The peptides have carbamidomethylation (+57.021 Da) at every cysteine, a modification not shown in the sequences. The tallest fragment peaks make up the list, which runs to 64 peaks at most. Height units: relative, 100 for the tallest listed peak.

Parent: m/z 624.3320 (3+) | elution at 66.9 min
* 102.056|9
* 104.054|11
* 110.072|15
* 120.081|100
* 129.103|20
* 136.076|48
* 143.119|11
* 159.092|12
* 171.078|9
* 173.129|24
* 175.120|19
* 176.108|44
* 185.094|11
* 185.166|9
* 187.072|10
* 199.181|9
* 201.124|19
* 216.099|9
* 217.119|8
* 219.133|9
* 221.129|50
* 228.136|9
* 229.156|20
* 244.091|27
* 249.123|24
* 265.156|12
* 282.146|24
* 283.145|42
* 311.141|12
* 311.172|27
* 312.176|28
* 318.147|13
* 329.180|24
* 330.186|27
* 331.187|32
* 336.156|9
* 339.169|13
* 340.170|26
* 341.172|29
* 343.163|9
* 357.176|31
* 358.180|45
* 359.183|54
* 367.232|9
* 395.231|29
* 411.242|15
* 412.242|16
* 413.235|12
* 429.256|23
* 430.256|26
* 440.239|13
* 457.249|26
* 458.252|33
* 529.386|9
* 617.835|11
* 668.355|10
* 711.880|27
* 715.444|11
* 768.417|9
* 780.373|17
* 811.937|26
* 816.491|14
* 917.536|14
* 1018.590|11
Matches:
  FTSLSTDTTTTADLIKR 99%
Modified residues: none
Precursor mass error: +3.1 ppm
Matched intensity: 26%
Backbone bonds with an ion: 11 of 16
Species: Marchantia polymorpha
Fragment assignments:
* 102.056|9 [none]
* 104.054|11 [none]
* 110.072|15 [none]
* 120.081|100 [imm. F]
* 129.103|20 [none]
* 136.076|48 [none]
* 143.119|11 [none]
* 159.092|12 [none]
* 171.078|9 [none]
* 173.129|24 [none]
* 175.120|19 [y1]
* 176.108|44 [none]
* 185.094|11 [none]
* 185.166|9 [none]
* 187.072|10 [none]
* 199.181|9 [none]
* 201.124|19 [none]
* 216.099|9 [none]
* 217.119|8 [none]
* 219.133|9 [none]
* 221.129|50 [a2]
* 228.136|9 [none]
* 229.156|20 [none]
* 244.091|27 [none]
* 249.123|24 [b2]
* 265.156|12 [none]
* 282.146|24 [none]
* 283.145|42 [none]
* 311.141|12 [none]
* 311.172|27 [none]
* 312.176|28 [none]
* 318.147|13 [b3-H2O]
* 329.180|24 [none]
* 330.186|27 [none]
* 331.187|32 [none]
* 336.156|9 [b3]
* 339.169|13 [none]
* 340.170|26 [none]
* 341.172|29 [none]
* 343.163|9 [none]
* 357.176|31 [none]
* 358.180|45 [none]
* 359.183|54 [none]
* 367.232|9 [none]
* 395.231|29 [none]
* 411.242|15 [none]
* 412.242|16 [none]
* 413.235|12 [none]
* 429.256|23 [none]
* 430.256|26 [none]
* 440.239|13 [none]
* 457.249|26 [none]
* 458.252|33 [none]
* 529.386|9 [y4]
* 617.835|11 [y11 2+]
* 668.355|10 [y12 2+]
* 711.880|27 [y13 2+]
* 715.444|11 [y6]
* 768.417|9 [y14 2+]
* 780.373|17 [none]
* 811.937|26 [y15 2+]
* 816.491|14 [y7]
* 917.536|14 [y8]
* 1018.590|11 [y9]

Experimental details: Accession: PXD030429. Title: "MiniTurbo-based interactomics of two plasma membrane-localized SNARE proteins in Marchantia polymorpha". The sample analysed here came from Marchantia polymorpha. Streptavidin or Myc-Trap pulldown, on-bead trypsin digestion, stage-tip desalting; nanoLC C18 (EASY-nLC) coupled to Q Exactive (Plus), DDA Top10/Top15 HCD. Protein cleavage by trypsin. Mass spectrometer: Q Exactive. Fragmentation method: HCD.